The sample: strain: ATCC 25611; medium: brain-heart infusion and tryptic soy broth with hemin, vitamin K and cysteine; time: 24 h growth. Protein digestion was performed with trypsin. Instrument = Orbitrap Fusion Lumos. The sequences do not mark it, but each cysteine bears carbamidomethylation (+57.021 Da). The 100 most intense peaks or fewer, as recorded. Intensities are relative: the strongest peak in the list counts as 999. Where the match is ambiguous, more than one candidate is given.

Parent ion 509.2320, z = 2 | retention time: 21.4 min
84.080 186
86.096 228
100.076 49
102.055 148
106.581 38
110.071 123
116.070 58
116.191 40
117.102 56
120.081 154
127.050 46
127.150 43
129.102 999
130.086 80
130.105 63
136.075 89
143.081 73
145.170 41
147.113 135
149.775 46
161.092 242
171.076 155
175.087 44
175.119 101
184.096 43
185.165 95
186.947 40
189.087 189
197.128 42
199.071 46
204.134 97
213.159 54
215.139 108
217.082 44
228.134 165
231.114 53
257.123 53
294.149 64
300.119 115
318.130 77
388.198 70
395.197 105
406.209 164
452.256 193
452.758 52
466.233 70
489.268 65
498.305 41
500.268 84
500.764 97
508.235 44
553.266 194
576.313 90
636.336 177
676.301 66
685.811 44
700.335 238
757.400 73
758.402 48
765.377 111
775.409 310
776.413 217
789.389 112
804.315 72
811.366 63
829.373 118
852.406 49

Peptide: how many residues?
9 residues long.

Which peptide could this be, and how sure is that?
TSEFSATM[+15.9949]K - 0.99

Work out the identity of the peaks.
129.102 -> y1-H2O | 161.092 -> a2 | 700.335 -> y6 | 553.266 -> y5 | 189.087 -> b2 | 84.080 -> immonium K-NH3 | 636.336 -> y6-CH4SO | 171.076 -> b2-H2O | 120.081 -> immonium F | 102.055 -> immonium E | 147.113 -> y1 | 829.373 -> y7 | 300.119 -> b3-H2O | 765.377 -> y7-CH4SO | 395.197 -> y3 | 130.086 -> y1-NH3 | 318.130 -> b3 | 466.233 -> y4 | 489.268 -> y5-CH4SO | 294.149 -> y2 | 130.105 -> y1-H2O isotope | 811.366 -> y7-H2O | 852.406 -> y8-CH4SO

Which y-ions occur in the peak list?
y1, y2, y3, y4, y5, y6 and y7.

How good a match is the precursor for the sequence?
Error +1.0 ppm vs. calculated m/z 509.2315.